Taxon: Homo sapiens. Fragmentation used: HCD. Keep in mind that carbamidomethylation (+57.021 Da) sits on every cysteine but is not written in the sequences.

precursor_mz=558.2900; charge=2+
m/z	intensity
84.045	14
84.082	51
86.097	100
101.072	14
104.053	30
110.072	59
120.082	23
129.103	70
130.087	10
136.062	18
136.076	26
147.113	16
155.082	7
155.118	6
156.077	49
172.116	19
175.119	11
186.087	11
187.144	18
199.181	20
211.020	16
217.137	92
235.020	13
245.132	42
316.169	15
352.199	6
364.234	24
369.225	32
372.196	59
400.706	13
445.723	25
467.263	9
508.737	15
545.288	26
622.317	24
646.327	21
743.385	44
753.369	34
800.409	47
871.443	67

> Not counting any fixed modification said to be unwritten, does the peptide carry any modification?
Negative.

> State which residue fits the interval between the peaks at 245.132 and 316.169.
The observed gap, 71.037, agrees with the residue mass of alanine (A), 71.037.

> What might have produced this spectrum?
MLAGPGGYPPR
Estimated confidence: near certain

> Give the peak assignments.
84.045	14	unassigned
84.082	51	unassigned
86.097	100	L/I immonium
101.072	14	unassigned
104.053	30	M immonium
110.072	59	unassigned
120.082	23	unassigned
129.103	70	unassigned
130.087	10	unassigned
136.062	18	unassigned
136.076	26	Y immonium
147.113	16	unassigned
155.082	7	internal-GP
155.118	6	unassigned
156.077	49	unassigned
172.116	19	unassigned
175.119	11	y1
186.087	11	unassigned
187.144	18	unassigned
199.181	20	unassigned
211.020	16	unassigned
217.137	92	a2
235.020	13	unassigned
245.132	42	b2
316.169	15	b3
352.199	6	y3-NH3
364.234	24	unassigned
369.225	32	y3
372.196	59	y7^2
400.706	13	y8^2
445.723	25	unassigned
467.263	9	unassigned
508.737	15	unassigned
545.288	26	unassigned
622.317	24	unassigned
646.327	21	y6
743.385	44	y7
753.369	34	unassigned
800.409	47	y8
871.443	67	y9

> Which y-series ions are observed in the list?
y1, y3, y6, y7, y8 and y9.

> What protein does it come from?
5'-3' exoribonuclease 2 (XRN2, Q9H0D6), residues 911 to 921.